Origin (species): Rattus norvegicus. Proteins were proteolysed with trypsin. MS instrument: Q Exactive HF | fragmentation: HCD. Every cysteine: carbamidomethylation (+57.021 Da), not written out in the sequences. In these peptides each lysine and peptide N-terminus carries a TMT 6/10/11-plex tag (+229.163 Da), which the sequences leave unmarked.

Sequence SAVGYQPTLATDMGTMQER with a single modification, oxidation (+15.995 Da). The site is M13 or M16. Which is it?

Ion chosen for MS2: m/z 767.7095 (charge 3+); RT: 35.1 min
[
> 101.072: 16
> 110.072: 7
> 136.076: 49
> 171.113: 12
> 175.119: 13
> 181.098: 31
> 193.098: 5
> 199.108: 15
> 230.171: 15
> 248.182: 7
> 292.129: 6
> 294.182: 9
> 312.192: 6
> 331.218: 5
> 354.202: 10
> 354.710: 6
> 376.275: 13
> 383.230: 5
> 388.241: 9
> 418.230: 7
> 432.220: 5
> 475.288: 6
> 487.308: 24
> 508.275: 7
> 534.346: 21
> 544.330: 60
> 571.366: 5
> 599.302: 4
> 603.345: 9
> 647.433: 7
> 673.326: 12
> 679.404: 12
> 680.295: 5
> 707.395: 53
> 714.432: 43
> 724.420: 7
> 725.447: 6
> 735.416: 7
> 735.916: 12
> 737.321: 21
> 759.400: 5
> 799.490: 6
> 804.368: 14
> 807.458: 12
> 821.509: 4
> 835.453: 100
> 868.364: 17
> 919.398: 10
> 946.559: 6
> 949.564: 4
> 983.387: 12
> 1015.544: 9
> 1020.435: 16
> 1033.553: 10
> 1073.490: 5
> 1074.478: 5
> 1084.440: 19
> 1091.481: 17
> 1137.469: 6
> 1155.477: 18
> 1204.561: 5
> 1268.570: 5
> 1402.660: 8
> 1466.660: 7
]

The site is M16, that is, SAVGYQPTLATDMGTM(ox)QER. The evidence from y5 at 680.295 and y6 at 737.321 fits M16 and not M13.

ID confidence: near certain
What each peak is:
101.072  immonium Q
136.076  immonium Y
171.113  int AV
175.119  y1
181.098  int PT-H2O
199.108  int PT
230.171  whole tag
292.129  int YQ
294.182  int PTL-H2O
312.192  int PTL
383.230  int PTLA
388.241  b2
432.220  y3
487.308  b3
544.330  b4
599.302  int PTLATD
673.326  y6-CH4SO
680.295  y5
707.395  b5
737.321  y6
804.368  y7-CH4SO
807.458  a6
835.453  b6
868.364  y7
919.398  y8-CH4SO
983.387  y8
1015.544  b8-H2O
1033.553  b8
1084.440  y9
1091.481  y10-CH4SO
1137.469  y10-H2O
1155.477  y10
1204.561  y11-CH4SO
1268.570  y11
1402.660  y13-CH4SO
1466.660  y13